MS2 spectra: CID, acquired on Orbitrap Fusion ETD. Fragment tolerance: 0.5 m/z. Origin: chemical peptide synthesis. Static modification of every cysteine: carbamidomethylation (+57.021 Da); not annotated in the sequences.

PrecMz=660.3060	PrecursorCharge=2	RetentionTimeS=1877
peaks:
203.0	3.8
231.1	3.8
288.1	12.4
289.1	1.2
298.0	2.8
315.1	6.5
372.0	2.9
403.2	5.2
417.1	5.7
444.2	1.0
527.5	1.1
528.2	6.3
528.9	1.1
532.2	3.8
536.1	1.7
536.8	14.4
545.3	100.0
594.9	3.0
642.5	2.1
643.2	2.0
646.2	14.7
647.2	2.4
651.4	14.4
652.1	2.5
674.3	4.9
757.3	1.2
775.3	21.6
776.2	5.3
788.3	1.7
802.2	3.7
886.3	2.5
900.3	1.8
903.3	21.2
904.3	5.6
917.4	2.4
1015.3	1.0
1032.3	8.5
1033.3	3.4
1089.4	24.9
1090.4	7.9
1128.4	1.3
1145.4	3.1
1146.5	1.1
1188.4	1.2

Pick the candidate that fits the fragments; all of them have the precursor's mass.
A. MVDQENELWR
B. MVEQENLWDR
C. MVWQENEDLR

C. In terms of matched b and y ions, the counts are 6 for A, 7 for B and 17 for C.

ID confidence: very strong
Peak annotations: a2 = 203.0, b2 = 231.1, y2 = 288.1, y3 = 403.2, b3 = 417.1, b4-NH3 = 528.2, y4 = 532.2, y8++ or b4 = 545.3, y9++ = 594.9, y5 = 646.2, y5 isotope = 647.2, parent-H2O++ = 651.4, b5 = 674.3, y6-H2O = 757.3, y6 = 775.3, y6 isotope = 776.2, b6 = 788.3, y7-NH3 = 886.3, b7-NH3 = 900.3, y7 = 903.3, y7 isotope = 904.3, b7 = 917.4, b8-NH3 = 1015.3, b8 = 1032.3, b8 isotope = 1033.3, y8 = 1089.4, y8 isotope = 1090.4, b9-NH3 = 1128.4, b9 = 1145.4, b9 isotope = 1146.5